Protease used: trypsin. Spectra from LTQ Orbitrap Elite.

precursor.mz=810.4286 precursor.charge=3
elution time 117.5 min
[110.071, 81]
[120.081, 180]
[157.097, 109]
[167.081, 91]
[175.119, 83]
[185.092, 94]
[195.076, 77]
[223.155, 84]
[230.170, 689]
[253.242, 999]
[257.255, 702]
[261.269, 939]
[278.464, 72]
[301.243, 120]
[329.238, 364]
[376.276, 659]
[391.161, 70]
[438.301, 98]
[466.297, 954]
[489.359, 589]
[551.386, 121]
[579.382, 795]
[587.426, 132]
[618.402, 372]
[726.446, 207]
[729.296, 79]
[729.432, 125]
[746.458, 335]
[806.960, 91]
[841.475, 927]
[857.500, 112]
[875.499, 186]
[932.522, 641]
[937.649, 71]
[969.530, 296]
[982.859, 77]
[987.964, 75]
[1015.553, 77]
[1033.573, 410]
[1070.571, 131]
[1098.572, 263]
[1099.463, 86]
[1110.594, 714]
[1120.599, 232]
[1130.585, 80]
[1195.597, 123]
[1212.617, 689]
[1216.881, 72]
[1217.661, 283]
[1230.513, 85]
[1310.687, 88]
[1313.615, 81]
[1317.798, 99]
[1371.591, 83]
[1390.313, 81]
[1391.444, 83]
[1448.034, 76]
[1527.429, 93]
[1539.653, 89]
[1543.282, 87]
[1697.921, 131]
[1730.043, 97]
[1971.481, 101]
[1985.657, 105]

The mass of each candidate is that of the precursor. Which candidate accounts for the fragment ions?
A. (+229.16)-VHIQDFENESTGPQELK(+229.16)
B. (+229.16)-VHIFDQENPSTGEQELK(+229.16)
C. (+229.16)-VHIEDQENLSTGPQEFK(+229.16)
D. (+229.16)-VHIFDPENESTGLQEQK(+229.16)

Pick B, (+229.16)-VHIFDQENPSTGEQELK(+229.16). Number of matched b and y ions: 11 for A, 17 for B, 4 for C and 6 for D.

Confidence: secure, 99%
Matched peaks: 466.297 b2+, 841.475 b5+, 579.382 b3+, 1212.617 b8+, 230.170 intact tag, 376.276 y1+, 932.522 y6+, 489.359 y2+, 1033.573 y7+, 618.402 y3+, 329.238 b1+, 746.458 y4+, 969.530 b6+, 1217.661 y9+, 1098.572 b7+, 1120.599 y8+, 726.446 b4+, 875.499 y5+, 120.081 immonium F, 729.432 y4-NH3+, 1195.597 b8-NH3+, 551.386 a3+, 301.243 a1+, 857.500 y5-H2O+, 157.097 int(PS-CO), 438.301 a2+, 185.092 int(PS), 167.081 int(PS-H2O), 110.071 immonium H, 1015.553 y7-H2O+, 391.161 int(FDQ)